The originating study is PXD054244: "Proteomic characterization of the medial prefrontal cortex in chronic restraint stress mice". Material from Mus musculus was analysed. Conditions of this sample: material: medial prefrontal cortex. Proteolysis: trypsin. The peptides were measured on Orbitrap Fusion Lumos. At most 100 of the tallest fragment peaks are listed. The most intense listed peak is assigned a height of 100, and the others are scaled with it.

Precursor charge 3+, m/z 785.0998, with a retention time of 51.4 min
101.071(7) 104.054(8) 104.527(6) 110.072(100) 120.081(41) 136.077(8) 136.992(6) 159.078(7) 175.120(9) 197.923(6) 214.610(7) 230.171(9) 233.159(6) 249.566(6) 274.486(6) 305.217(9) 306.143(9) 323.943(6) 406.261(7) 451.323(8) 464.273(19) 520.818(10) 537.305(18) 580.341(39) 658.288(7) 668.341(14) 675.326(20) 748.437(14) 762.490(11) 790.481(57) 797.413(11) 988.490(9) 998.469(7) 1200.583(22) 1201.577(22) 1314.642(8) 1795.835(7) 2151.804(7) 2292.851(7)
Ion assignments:
175.120,y1
675.326,y7
988.490,y10
1200.583,y12
580.341,b3
790.481,b5
464.273,b6²⁺
520.818,b7²⁺
762.490,a5
104.054,immonium M
110.072,immonium H
120.081,immonium F
305.217,whole tag
1201.577,y12 13C
Proposed sequence: [+304.2071]-AGFPIHLLPDIAEPGSMAGR (0.90)
Modified residues: a TMTpro tag on the N-terminus | Calculated monoisotopic mass: 2352.2585 Da | Bond coverage: 8 of 19 | From protein: Sedoheptulokinase (Shpk, Q9D5J6) | Species: Mus musculus | Observed mass: 2352.278 Da